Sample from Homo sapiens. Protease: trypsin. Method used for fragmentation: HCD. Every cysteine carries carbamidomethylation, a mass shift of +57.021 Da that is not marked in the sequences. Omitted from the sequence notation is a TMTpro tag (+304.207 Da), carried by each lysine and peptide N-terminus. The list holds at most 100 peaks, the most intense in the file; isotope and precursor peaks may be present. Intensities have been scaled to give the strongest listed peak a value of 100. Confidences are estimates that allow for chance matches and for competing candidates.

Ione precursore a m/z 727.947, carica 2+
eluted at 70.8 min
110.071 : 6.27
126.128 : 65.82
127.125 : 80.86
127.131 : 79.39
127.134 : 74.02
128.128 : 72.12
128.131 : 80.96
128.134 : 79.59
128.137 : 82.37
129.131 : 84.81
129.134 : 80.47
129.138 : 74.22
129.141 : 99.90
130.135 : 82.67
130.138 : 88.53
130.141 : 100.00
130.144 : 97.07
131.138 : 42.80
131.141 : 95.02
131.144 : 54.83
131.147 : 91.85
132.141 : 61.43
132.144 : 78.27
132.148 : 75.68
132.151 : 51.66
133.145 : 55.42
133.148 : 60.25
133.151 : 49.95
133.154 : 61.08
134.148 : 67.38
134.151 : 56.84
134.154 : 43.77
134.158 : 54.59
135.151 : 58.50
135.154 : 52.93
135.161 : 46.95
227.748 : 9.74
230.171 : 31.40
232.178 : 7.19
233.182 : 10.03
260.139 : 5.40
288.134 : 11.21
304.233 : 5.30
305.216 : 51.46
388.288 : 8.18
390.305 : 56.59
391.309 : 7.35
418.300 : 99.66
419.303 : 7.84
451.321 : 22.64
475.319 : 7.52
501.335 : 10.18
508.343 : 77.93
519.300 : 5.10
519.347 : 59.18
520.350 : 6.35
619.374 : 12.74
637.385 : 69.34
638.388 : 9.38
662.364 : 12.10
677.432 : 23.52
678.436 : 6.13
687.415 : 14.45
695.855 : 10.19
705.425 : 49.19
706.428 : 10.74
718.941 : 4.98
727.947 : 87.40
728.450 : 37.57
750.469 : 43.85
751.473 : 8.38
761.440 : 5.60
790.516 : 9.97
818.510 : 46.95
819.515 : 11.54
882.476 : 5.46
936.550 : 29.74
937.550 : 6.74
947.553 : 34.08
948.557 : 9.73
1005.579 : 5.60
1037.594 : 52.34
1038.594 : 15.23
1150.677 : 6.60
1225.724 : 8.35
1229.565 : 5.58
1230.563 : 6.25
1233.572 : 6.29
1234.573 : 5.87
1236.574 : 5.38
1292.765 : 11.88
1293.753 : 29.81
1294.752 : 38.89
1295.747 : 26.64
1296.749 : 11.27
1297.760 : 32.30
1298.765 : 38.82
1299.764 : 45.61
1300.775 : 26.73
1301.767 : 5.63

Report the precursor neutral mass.
Using (m/z − 1.00728) × 2, the mass is 1453.879 Da.

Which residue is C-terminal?
Lysine, K.

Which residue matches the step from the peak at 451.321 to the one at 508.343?
Measured gap 57.022 versus residue mass 57.021: a match to glycine (G).

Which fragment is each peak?
451.32 y1 +K, 508.34 y2 +G, 637.39 y3 +E, 750.47 y4 +I, 936.55 y5 +W, 1037.59 y6 +T, 519.30 y6++, 418.30 b1 +I, 519.35 b2 +T, 705.43 b3 +W, 818.51 b4 +I, 947.55 b5 +E, 619.37 y3-H2O, 501.34 b2-H2O, 687.42 b3-H2O, 390.31 a1, 677.43 a3, 790.52 a4, 718.94 parent-H2O++, 727.95 parent++, 260.14 TW-CO internal, 288.13 TW internal, 305.22 cleaved tag, 126.13 reporter ion, 127.13 reporter ion, 127.13 reporter ion, 127.13 reporter ion, 128.13 reporter ion, 128.13 reporter ion, 128.13 reporter ion, 128.14 reporter ion, 129.13 reporter ion, 129.13 reporter ion, 129.14 reporter ion, 129.14 reporter ion, 130.14 reporter ion, 130.14 reporter ion, 130.14 reporter ion, 130.14 reporter ion, 131.14 reporter ion, 131.14 reporter ion, 131.14 reporter ion, 131.15 reporter ion, 132.14 reporter ion, 132.14 reporter ion, 132.15 reporter ion, 132.15 reporter ion, 133.15 reporter ion, 133.15 reporter ion, 133.15 reporter ion, 133.15 reporter ion, 134.15 reporter ion, 134.15 reporter ion, 134.15 reporter ion, 134.16 reporter ion, 135.15 reporter ion, 135.15 reporter ion, 135.16 reporter ion, 391.31 a1 isotope, 419.30 b1 isotope, 520.35 b2 isotope, 638.39 y3 isotope, 678.44 a3 isotope, 706.43 b3 isotope, 728.45 parent++ isotope, 751.47 y4 isotope, 819.52 b4 isotope, 937.55 y5 isotope, 948.56 b5 isotope, 1038.59 y6 isotope

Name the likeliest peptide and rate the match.
ITWIEGK
Reliability: very high, 99%

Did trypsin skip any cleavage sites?
None present.

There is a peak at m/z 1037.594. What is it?
What appears at m/z 1037.594 is y6, namely the last 6 residues (TWIEGK), charge 1+.

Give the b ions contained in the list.
b1, b2, b3, b4 and b5.

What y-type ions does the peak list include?
y1, y2, y3, y4, y5 and y6.